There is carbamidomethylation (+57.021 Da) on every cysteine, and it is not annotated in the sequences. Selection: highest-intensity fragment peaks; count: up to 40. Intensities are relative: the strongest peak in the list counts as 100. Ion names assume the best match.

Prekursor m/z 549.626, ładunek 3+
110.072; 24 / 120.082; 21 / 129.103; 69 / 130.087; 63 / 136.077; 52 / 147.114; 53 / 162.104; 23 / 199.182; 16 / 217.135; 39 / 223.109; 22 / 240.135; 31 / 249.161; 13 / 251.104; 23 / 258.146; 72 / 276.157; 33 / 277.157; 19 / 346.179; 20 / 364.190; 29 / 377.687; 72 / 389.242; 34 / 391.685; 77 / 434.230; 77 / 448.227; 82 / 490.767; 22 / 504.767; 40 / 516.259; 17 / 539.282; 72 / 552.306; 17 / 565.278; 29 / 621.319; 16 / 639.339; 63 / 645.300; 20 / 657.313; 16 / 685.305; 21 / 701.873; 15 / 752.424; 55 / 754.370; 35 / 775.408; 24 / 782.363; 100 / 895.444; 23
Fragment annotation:
147.114	y1
276.157	y2
389.242	y3
552.306	y4
639.339	y5
752.424	y6
701.873	y11^2
775.408	y12^2
516.259	b4
645.300	b5
782.363	b6
391.685	b6^2
895.444	b7
448.227	b7^2
504.767	b8^2
129.103	y1-H2O
130.087	y1-NH3
258.146	y2-H2O
539.282	b9-H2O^2
217.135	a2
754.370	a6
223.109	internal SY-CO
249.161	internal YL-CO
251.104	internal SY
277.157	internal YL
346.179	internal LSY-H2O
364.190	internal LSY
110.072	H immonium
120.082	F immonium
136.077	Y immonium
Call: PFDREHLLSYLEK, 0.99
Calculated mass: 1645.8464 Da
Intensity explained: 79%
Organism: Homo sapiens
Residues whose order the peaks leave open: D3-R4

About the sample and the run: Species sampled: Homo sapiens. Fragmentation mode: HCD.